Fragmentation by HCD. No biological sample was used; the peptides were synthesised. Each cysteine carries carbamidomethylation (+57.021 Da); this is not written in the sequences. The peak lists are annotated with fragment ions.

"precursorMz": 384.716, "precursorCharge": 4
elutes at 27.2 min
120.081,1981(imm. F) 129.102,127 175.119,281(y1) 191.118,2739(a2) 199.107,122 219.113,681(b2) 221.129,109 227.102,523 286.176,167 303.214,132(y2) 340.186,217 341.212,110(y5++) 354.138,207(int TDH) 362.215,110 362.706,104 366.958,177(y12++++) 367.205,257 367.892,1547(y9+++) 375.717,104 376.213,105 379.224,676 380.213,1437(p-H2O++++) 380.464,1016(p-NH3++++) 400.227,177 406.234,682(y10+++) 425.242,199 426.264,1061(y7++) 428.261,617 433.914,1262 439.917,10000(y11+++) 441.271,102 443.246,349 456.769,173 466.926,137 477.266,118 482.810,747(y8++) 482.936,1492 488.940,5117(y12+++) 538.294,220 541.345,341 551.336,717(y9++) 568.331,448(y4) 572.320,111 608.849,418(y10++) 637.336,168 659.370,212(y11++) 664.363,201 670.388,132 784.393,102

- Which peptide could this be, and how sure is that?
  AFTDHIGLIQHKR
ID confidence: confident